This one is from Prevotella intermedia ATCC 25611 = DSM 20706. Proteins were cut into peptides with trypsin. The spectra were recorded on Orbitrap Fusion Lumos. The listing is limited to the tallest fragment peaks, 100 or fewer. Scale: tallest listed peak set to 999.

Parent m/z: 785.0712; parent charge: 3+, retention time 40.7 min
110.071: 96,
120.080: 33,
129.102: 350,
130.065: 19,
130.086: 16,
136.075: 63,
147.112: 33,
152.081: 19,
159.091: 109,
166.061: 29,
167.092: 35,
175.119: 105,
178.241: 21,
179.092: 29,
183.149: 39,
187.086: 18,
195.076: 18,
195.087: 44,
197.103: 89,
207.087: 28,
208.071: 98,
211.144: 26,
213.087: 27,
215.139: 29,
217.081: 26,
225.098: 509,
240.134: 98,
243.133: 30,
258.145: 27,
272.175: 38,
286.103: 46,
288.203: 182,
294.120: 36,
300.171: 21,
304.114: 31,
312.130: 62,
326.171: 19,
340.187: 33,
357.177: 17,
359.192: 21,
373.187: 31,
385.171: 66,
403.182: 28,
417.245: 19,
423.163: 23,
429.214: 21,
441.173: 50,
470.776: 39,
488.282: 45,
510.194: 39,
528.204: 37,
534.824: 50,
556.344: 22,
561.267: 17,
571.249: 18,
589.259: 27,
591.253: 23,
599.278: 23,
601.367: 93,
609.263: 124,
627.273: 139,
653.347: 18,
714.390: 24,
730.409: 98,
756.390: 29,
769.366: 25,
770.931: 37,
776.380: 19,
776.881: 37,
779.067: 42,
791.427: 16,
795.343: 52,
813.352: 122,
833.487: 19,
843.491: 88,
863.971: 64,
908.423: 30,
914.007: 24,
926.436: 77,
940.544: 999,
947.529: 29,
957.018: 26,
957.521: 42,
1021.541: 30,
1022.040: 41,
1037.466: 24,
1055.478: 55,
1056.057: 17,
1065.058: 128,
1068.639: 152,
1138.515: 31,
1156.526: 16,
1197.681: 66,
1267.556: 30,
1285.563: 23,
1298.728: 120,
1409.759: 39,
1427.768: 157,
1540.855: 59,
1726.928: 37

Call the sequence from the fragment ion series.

The precursor sits at m/z 785.0712 with charge 3+, so the neutral mass is 2352.192 Da.

y fragments, read from the C-terminus, starting with one water and one proton (19.018):
y1 175.119: +156.101 = R
y2 288.203: +113.084 = L/I
y3 417.245: +129.042 = E
y4 488.282: +71.037 = A
y5 601.367: +113.085 = L/I
y6 730.409: +129.042 = E
y7 843.491: +113.082 = L/I
y8 940.544: +97.053 = P
y9 1068.639: +128.095 = K
y10 1197.681: +129.042 = E
y11 1298.728: +101.047 = T
y12 1427.768: +129.040 = E
y13 1540.855: +113.087 = L/I
y14 1726.928: +186.073 = W
From the last y ion to the intact peptide (MH+): 626.27 = a gap, left open

b series from the N-terminal end, starting value H+ (1.007):
b2 225.098: +224.091 = a gap that fits H + S (order open)
b3 312.130: +87.032 = S
b4 441.173: +129.043 = E
b5 528.204: +87.031 = S
b6 627.273: +99.069 = V
b7 813.352: +186.079 = W
b8 926.436: +113.084 = L/I
b9 1055.478: +129.042 = E
b10 1156.526: +101.048 = T
b11 1285.563: +129.037 = E

Sequence with mass gaps: {224.091}SESVWLETEKPLELAELR. Each L may be isoleucine.

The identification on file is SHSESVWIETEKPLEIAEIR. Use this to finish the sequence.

224.091 = SH (calculated 224.091)
Whole peptide: calculated 2352.196 Da, measured 2352.192.

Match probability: 99%
Matched peaks: 175.119 [y1], 288.203 [y2], 417.245 [y3], 488.282 [y4], 601.367 [y5], 730.409 [y6], 843.491 [y7], 940.544 [y8], 470.776 [y8++], 1068.639 [y9], 534.824 [y9++], 1197.681 [y10], 1298.728 [y11], 1427.768 [y12], 714.390 [y12++], 1540.855 [y13], 770.931 [y13++], 1726.928 [y14], 863.971 [y14++], 957.018 [y16++], 1021.541 [y17++], 1065.058 [y18++], 225.098 [b2], 312.130 [b3], 441.173 [b4], 528.204 [b5], 627.273 [b6], 813.352 [b7], 926.436 [b8], 1055.478 [b9], 1156.526 [b10], 1285.563 [b11], 1409.759 [y12-H2O], 1056.057 [y18-H2O++], 207.087 [b2-H2O], 294.120 [b3-H2O], 423.163 [b4-H2O], 510.194 [b5-H2O], 609.263 [b6-H2O], 795.343 [b7-H2O], 908.423 [b8-H2O], 1037.466 [b9-H2O], 1138.515 [b10-H2O], 1267.556 [b11-H2O], 197.103 [a2], 599.278 [a6], 779.067 [precursor-H2O+++], 183.149 [int(PL-CO)], 211.144 [int(PL)], 215.139 [int(IE-CO)], 217.081 [int(SE)], 240.134 [int(EK-H2O)], 243.133 [int(IE)], 258.145 [int(EK)], 272.175 [int(WI-CO)], 286.103 [int(SES-H2O)], 300.171 [int(WI)], 304.114 [int(SES)], 340.187 [int(PLE)], 359.192 [int(TEK)], 373.187 [int(SVW)], 403.182 [int(SESV)], 429.214 [int(WIE)], 653.347 [int(PLEIAE)], 110.071 [Imm-H], 159.091 [Imm-W], 957.521 [y16++ M+1], 1022.040 [y17++ M+1]